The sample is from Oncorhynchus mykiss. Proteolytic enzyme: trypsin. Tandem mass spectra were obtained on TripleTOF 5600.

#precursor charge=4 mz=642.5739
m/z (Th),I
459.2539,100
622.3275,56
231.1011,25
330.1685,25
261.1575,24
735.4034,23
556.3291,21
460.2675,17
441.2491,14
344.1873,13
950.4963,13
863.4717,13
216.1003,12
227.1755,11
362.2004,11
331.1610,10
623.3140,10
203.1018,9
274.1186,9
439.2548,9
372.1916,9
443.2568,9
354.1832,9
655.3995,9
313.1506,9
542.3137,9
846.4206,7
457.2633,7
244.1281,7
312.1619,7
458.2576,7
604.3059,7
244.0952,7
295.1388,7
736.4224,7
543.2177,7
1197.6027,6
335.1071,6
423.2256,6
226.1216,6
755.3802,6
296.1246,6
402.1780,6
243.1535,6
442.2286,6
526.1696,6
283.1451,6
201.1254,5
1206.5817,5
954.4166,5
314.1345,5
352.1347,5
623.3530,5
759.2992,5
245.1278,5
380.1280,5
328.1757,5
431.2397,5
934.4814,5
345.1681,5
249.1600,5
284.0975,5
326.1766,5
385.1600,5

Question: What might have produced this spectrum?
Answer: LITEVVQNGNEFSWSQLYPTNK
P(correct): 0.99

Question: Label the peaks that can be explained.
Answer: b2+ 227.18 | y2-NH3+ 244.13 | y2+ 261.16 | SW internal 274.12 | PTN-H2O internal 295.14 | PTN internal 313.15 | y3-H2O+ 344.19 | y3+ 362.20 | WSQ internal 402.18 | y7-H2O++ 423.23 | b4-H2O+ 439.25 | y4-H2O+ 441.25 | y4-NH3+ 442.23 | b4+ 457.26 | y4+ 459.25 | b5+ 556.33 | y5-H2O+ 604.31 | y5+ 622.33 | b6+ 655.40 | y6+ 735.40 | y7-NH3+ 846.42 | y7+ 863.47 | y8+ 950.50 | b11+ 1197.60 | y10-NH3+ 1206.58

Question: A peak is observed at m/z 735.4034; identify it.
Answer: m/z 735.4034, ion y6+, the last 6 residues (LYPTNK), charge 1+.